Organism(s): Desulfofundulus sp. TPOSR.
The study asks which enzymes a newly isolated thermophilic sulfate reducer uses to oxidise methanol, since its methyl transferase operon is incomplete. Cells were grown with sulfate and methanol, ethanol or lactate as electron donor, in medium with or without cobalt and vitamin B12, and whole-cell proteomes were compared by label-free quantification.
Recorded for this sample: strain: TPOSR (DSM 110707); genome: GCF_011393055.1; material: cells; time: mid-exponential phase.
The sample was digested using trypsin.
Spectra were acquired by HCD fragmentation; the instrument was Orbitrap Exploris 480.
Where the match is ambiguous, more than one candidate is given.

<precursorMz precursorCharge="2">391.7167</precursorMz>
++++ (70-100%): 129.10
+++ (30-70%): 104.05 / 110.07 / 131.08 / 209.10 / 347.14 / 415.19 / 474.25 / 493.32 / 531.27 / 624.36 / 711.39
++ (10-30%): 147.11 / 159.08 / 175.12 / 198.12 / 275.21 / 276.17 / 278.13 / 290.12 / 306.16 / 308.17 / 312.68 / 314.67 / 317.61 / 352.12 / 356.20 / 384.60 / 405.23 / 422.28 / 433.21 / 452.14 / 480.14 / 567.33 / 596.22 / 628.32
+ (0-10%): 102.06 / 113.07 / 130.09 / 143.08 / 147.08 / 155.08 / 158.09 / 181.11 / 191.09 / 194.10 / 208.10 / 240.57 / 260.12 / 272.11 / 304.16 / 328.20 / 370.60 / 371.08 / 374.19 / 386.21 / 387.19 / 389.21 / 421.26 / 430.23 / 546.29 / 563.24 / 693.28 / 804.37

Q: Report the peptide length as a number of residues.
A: A total of 7 residues.

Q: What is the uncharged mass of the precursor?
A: Using (m/z − 1.00728) × 2, the mass is 781.419 Da.

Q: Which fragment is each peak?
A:
147.11 y1 +K
275.21 y2 +K
422.28 y3 +F
493.32 y4 +A
624.36 y5 +M
312.68 y5 2+
711.39 y6 +S
356.20 y6 2+
159.08 b2 +AS
290.12 b3 +M
129.10 y1-H2O
130.09 y1-NH3
272.11 b3-H2O
131.08 a2
104.05 immonium M

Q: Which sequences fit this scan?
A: ASMAFKK - very strong

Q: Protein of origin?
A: Elongation factor G (SAMN02745219_00901, A0A1M6DGA6, Desulfofundulus thermosubterraneus), residues 560 to 566 (other genes whose proteins hold it: 1).

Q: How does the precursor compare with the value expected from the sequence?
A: We calculate m/z 391.7151, so the error is +4.1 ppm.